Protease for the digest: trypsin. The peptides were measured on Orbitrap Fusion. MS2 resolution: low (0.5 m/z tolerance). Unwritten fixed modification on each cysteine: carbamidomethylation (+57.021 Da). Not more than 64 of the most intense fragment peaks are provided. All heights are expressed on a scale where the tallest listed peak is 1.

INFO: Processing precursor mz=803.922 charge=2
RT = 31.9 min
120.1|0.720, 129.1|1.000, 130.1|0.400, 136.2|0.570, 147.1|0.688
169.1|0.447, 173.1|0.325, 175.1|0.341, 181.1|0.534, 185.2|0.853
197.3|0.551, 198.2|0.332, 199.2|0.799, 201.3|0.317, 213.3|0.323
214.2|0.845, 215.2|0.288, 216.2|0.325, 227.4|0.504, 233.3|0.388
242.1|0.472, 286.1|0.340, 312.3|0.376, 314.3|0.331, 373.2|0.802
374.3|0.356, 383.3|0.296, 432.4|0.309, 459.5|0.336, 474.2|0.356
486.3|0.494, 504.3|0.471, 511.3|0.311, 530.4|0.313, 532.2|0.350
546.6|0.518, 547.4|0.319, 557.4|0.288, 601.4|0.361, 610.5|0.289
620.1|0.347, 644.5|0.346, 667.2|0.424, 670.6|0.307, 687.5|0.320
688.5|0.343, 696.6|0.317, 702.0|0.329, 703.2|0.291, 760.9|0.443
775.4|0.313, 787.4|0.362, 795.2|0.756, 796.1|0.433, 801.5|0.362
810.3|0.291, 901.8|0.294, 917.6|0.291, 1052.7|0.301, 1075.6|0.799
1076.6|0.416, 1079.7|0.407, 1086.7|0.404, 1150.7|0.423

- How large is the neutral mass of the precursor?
  1605.829 Da, i.e. (m/z − 1.00728) × 2.

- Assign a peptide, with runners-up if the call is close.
    EAERAMLVEQFRK	0.99

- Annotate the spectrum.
  120.1 [imm(F)], 129.1 [y1-18], 147.1 [y1], 173.1 [a2], 201.3 [b2], 432.4 [y3-18], 486.3 [b4], 557.4 [b5], 795.2 [prec-18^2], 801.5 [b7]

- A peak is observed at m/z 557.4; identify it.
  The ion at m/z 557.4 is b5, corresponding to the first 5 residues (EAERA), charge 1+.

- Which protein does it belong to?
  Transcription termination/antitermination protein NusA (nusA, P57459), residues 120 to 132.

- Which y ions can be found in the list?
  y1.